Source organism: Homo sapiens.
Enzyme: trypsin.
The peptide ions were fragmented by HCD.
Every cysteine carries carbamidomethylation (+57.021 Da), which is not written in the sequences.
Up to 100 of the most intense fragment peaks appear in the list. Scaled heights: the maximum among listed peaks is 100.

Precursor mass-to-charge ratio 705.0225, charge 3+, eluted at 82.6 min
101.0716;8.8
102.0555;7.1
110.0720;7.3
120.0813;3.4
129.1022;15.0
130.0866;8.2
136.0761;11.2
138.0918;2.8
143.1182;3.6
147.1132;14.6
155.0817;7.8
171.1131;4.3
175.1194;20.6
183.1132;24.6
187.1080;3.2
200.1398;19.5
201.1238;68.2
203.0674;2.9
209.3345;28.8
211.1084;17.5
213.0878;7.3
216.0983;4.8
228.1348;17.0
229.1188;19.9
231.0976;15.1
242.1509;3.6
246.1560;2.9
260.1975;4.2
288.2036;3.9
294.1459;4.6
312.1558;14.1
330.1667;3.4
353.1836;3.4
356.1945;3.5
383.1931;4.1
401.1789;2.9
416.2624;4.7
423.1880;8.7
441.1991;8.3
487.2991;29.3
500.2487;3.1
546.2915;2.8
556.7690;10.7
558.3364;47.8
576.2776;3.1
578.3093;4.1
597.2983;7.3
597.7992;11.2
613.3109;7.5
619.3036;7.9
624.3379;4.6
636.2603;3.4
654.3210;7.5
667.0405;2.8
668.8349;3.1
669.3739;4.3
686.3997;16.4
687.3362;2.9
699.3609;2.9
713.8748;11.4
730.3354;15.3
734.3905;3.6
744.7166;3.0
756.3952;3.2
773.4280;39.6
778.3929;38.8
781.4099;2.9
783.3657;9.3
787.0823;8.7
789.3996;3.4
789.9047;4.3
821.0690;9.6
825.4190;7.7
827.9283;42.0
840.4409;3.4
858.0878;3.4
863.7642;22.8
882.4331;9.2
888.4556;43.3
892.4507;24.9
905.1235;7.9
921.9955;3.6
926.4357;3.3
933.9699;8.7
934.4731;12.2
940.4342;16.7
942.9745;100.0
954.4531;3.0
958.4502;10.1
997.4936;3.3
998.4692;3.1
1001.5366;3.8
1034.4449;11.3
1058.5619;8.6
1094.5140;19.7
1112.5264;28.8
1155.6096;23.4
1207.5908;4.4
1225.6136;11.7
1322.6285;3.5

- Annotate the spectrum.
  942.9745 y17++, 201.1238 a2, 558.3364 y5, 888.4556 y8, 827.9283 y15++, 773.4280 y7, 778.3929 y14++, 487.2991 y4, 1112.5264 b10, 892.4507 y16++, 1155.6096 y11, 175.1194 y1, 229.1188 b2, 1094.5140 b10-H2O, 211.1084 b2-H2O, 940.4342 b8-H2O, 686.3997 y6, 231.0976 int TQ[+0.9840], 312.1558 b3-H2O, 934.4731 y17-H2O++ 13C, 1225.6136 b11, 713.8748 y13++, 556.7690 b10++, 958.4502 b8, 101.0716 imm Q, 933.9699 y17-H2O++, 1058.5619 y10, 441.1991 b4-H2O, 155.0817 int PG, 825.4190 b7-H2O, 613.3109 b11++, 213.0878 int DP, 102.0555 a1, 216.0983 int SQ, 416.2624 y3, 1207.5908 b11-H2O, 669.3739 y6-NH3, 171.1131 int GL, 578.3093 y11++, 383.1931 int DPGL, 288.2036 y2, 1001.5366 y9, 143.1182 int GL-CO, 242.1509 int QL, 1322.6285 b12-H2O, 330.1667 b3, 756.3952 y7-NH3, 500.2487 int VERD, 203.0674 int DS, 401.1789 int ERD

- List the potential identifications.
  {"EVTQ[+0.9840]VERDPGLDSQAAQLR": "confident"}

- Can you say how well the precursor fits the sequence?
  The calculated m/z comes out at 705.0222, for an error of +0.4 ppm.

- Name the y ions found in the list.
  y1, y2, y3, y4, y5, y6, y7, y8, y9, y10, y11, y13, y14, y15, y16 and y17.